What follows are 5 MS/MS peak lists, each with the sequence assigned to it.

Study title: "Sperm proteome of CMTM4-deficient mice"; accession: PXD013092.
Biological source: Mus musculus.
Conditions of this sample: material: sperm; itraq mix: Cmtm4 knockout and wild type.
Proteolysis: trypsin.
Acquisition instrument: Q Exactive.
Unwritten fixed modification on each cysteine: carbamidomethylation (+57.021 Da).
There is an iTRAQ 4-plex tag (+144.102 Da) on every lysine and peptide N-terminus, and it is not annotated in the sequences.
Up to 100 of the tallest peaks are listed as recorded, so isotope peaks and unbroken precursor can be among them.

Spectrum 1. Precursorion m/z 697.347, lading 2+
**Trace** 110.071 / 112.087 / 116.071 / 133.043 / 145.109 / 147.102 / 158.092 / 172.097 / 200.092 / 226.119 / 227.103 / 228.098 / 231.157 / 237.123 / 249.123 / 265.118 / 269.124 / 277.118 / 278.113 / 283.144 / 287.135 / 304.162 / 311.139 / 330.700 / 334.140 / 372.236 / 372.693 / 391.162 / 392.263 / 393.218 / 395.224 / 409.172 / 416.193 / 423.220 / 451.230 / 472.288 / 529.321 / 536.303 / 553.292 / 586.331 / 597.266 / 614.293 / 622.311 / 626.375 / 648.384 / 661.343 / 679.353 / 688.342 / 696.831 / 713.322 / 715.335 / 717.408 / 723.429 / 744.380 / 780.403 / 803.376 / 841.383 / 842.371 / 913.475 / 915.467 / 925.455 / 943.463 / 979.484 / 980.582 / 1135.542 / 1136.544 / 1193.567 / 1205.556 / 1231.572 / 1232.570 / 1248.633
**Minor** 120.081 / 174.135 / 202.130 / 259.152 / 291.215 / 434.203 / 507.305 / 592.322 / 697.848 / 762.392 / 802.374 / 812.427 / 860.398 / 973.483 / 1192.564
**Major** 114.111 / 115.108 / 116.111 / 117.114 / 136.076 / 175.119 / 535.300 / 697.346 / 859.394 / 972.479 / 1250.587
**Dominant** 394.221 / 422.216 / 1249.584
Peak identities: 175.119 = y1; 304.162 = y2; 451.230 = y3; 614.293 = y4; 715.335 = y5; 802.374 = y6; 859.394 = y7; 972.479 = y8; 1135.542 = y9; 1192.564 = y10; 202.130 = b1; 259.152 = b2; 422.216 = b3; 535.300 = b4; 592.322 = b5; 679.353 = b6; 780.403 = b7; 943.463 = b8; 158.092 = y1-NH3; 287.135 = y2-NH3; 434.203 = y3-NH3; 597.266 = y4-NH3; 841.383 = y7-H2O; 842.371 = y7-NH3; 661.343 = b6-H2O; 762.392 = b7-H2O; 925.455 = b8-H2O; 174.135 = a1; 231.157 = a2; 394.221 = a3; 507.305 = a4; 915.467 = a8; 688.342 = parent-H2O++; 697.346 = parent++; 237.123 = TY-CO internal; 249.123 = FE-CO internal; 265.118 = TY internal; 277.118 = FE internal; 283.144 = YF-CO internal; 311.139 = YF internal; 409.172 = GSTY internal; 112.087 = Imm-R-NH3; 120.081 = Imm-F; 136.076 = Imm-Y; 145.109 = cleaved tag; 114.111 = tag reporter; 115.108 = tag reporter; 116.111 = tag reporter; 117.114 = tag reporter; 395.224 = a3 M+1; 423.220 = b3 M+1; 536.303 = b4 M+1; 697.848 = parent++ M+1; 803.376 = y6 M+1; 860.398 = y7 M+1; 973.483 = y8 M+1; 1136.544 = y9 M+1; 1193.567 = y10 M+1
First choice: GGYIGSTYFER (confidence 99%)
Matched intensity: 77%
Backbone bonds with an ion: 10 of 10
Protein's organism: Mus musculus
Residues whose order the peaks leave open: none

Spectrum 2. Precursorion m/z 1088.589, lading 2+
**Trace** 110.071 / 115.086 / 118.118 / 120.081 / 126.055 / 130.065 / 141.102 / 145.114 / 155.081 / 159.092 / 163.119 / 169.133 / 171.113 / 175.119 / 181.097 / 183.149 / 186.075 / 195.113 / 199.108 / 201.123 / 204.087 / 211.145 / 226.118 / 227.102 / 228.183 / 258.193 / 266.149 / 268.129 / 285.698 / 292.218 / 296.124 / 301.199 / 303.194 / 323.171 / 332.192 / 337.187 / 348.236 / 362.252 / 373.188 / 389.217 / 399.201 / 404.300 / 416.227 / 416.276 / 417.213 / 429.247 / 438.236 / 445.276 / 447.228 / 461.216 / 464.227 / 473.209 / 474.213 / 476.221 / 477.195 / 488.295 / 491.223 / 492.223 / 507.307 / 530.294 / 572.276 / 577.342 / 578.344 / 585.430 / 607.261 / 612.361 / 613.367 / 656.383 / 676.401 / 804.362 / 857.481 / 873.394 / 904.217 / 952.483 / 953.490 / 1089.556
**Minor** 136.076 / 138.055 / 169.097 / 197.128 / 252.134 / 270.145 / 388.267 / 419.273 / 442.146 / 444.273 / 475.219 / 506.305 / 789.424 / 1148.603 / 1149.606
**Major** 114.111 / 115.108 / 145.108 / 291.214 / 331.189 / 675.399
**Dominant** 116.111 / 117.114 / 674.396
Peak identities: 291.214 = y1; 362.252 = y2; 419.273 = y3; 506.305 = y4; 577.342 = y5; 674.396 = y6; 789.424 = y7; 952.483 = y8; 1148.603 = y10; 331.189 = b1; 444.273 = b2; 612.361 = b4; 488.295 = y4-H2O; 656.383 = y6-H2O; 303.194 = a1; 416.276 = a2; 141.102 = PA-CO internal; 169.097 = PA internal; 169.133 = PV-CO internal; 183.149 = LP-CO internal; 197.128 = PV internal; 211.145 = LP internal; 252.134 = PAT-H2O internal; 266.149 = PAP internal; 270.145 = PAT internal; 337.187 = PAPA internal; 417.213 = PATF internal; 438.236 = PAPAT internal; 475.219 = PVYD internal; 120.081 = Imm-F; 136.076 = Imm-Y; 159.092 = Imm-W; 145.108 = cleaved tag; 114.111 = tag reporter; 115.108 = tag reporter; 116.111 = tag reporter; 117.114 = tag reporter; 118.118 = tag reporter M+1; 292.218 = y1 M+1; 332.192 = b1 M+1; 445.276 = b2 M+1; 476.221 = PVYD internal M+1; 507.307 = y4 M+1; 578.344 = y5 M+1; 613.367 = b4 M+1; 675.399 = y6 M+1; 676.401 = y6 M+2; 953.490 = y8 M+1; 1149.606 = y10 M+1
First choice: WLPAPATFPVYDPASGAK (confidence 99%)
Matched intensity: 78%
Backbone bonds with an ion: 12 of 17
Protein's organism: Mus musculus
Residues whose order the peaks leave open: P3-A4, P5-F8, P9-V10

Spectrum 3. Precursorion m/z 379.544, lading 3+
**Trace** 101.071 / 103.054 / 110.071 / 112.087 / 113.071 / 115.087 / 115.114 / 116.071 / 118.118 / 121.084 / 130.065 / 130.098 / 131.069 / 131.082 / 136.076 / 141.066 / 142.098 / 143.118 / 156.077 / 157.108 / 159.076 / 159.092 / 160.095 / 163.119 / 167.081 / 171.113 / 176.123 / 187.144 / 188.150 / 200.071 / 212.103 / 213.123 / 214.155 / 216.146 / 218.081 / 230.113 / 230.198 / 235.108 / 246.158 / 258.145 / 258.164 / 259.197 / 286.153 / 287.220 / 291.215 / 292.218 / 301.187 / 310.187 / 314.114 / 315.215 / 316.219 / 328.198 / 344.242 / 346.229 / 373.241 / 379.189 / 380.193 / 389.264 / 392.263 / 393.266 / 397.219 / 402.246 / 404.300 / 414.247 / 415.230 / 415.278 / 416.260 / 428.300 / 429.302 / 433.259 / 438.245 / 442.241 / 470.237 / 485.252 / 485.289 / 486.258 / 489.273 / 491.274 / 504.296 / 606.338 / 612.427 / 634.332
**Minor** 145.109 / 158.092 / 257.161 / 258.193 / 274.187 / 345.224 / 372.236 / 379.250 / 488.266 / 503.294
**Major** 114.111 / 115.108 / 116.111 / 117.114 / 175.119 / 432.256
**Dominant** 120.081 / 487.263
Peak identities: 175.119 = y1; 274.187 = y2; 345.224 = y3; 432.256 = y4; 503.294 = y5; 258.193 = b1; 372.236 = b2; 487.263 = b3; 634.332 = b4; 157.108 = y1-H2O; 158.092 = y1-NH3; 257.161 = y2-NH3; 328.198 = y3-NH3; 414.247 = y4-H2O; 415.230 = y4-NH3; 470.237 = b3-NH3; 230.198 = a1; 344.242 = a2; 606.338 = a4; 131.082 = AS-CO internal; 141.066 = AS-H2O internal; 143.118 = AV-CO internal; 159.076 = AS internal; 171.113 = AV internal; 212.103 = ASA-H2O internal; 230.113 = ASA internal; 258.145 = SAV internal; 112.087 = Imm-R-NH3; 120.081 = Imm-F; 145.109 = cleaved tag; 114.111 = tag reporter; 115.108 = tag reporter; 115.114 = tag reporter; 116.111 = tag reporter; 117.114 = tag reporter; 118.118 = tag reporter M+1; 121.084 = Imm-F M+1; 176.123 = y1 M+1; 258.164 = y2-NH3 M+1; 259.197 = b1 M+1; 346.229 = y3 M+1; 373.241 = b2 M+1; 433.259 = y4 M+1; 488.266 = b3 M+1; 489.273 = b3 M+2; 504.296 = y5 M+1
First choice: LNDFASAVR (confidence 99%)
Matched intensity: 80%
Backbone bonds with an ion: 8 of 8
Protein's organism: Mus musculus
Residues whose order the peaks leave open: none

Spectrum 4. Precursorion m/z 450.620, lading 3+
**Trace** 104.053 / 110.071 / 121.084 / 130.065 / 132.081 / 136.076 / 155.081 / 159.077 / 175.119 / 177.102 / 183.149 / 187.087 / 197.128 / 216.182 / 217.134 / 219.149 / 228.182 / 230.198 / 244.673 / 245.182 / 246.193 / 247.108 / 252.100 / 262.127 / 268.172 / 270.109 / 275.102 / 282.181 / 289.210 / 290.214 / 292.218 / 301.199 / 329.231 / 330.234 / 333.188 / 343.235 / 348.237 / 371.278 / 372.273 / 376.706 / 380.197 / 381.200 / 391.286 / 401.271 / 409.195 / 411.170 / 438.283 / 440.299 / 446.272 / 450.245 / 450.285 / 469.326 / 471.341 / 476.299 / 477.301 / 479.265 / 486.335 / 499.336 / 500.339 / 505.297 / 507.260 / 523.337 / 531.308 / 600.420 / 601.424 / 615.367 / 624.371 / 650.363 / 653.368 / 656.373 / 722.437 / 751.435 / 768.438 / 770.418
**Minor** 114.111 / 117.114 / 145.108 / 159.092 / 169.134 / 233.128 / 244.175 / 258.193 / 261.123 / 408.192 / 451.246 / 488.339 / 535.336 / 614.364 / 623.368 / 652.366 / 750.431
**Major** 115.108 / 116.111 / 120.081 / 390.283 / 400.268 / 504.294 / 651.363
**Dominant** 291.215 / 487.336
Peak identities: 291.215 = y1; 390.283 = y2; 487.336 = y3; 600.420 = y4; 244.175 = b1; 504.294 = b3; 651.363 = b4; 750.431 = b5; 372.273 = y2-H2O; 469.326 = y3-H2O; 216.182 = a1; 476.299 = a3; 623.368 = a4; 722.437 = a5; 169.134 = PV-CO internal; 197.128 = PV internal; 233.128 = PY-CO internal; 261.123 = PY internal; 408.192 = PYF internal; 507.260 = PYFV internal; 120.081 = Imm-F; 136.076 = Imm-Y; 145.108 = cleaved tag; 114.111 = tag reporter; 115.108 = tag reporter; 116.111 = tag reporter; 117.114 = tag reporter; 121.084 = Imm-F M+1; 262.127 = PY internal M+1; 292.218 = y1 M+1; 391.286 = y2 M+1; 409.195 = PYF internal M+1; 477.301 = a3 M+1; 488.339 = y3 M+1; 505.297 = b3 M+1; 601.424 = y4 M+1; 624.371 = a4 M+1; 652.366 = b4 M+1; 653.368 = b4 M+2; 751.435 = b5 M+1
First choice: VPYFVLPVK (confidence 99%)
Matched intensity: 72%
Backbone bonds with an ion: 7 of 8
Protein's organism: Mus musculus
Residues whose order the peaks leave open: P2-Y3

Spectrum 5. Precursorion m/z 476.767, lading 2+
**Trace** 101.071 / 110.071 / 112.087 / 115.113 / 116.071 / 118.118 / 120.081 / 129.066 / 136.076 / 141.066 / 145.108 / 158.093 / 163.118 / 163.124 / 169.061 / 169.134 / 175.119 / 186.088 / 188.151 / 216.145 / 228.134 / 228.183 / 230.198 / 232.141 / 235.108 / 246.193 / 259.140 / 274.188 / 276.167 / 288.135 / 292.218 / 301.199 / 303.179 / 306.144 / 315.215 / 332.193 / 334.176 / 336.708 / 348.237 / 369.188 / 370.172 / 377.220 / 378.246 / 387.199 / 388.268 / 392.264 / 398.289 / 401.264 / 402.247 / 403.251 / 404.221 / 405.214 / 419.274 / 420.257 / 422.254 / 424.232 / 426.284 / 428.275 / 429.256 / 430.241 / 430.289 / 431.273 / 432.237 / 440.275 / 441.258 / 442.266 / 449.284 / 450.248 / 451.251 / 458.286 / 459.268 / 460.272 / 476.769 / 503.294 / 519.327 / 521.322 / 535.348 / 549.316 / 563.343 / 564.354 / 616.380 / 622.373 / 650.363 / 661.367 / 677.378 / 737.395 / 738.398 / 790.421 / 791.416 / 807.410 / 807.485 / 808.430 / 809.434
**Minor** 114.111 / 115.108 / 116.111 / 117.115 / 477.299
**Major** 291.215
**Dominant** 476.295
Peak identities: 175.119 = y1; 276.167 = y2; 404.221 = y3; 503.294 = y4; 650.363 = y5; 737.395 = y6; 216.145 = b1; 303.179 = b2; 450.248 = b3; 549.316 = b4; 677.378 = b5; 158.093 = y1-NH3; 259.140 = y2-NH3; 387.199 = y3-NH3; 432.237 = b3-H2O; 188.151 = a1; 422.254 = a3; 521.322 = a4; 476.769 = parent++; 101.071 = Imm-Q; 112.087 = Imm-R-NH3; 120.081 = Imm-F; 145.108 = cleaved tag; 114.111 = tag reporter; 115.108 = tag reporter; 115.113 = tag reporter; 116.111 = tag reporter; 117.115 = tag reporter; 118.118 = tag reporter M+1; 451.251 = b3 M+1; 738.398 = y6 M+1
First choice: ASFVQTR (confidence 99%)
Matched intensity: 30%
Backbone bonds with an ion: 6 of 6
Protein's organism: Mus musculus
Residues whose order the peaks leave open: none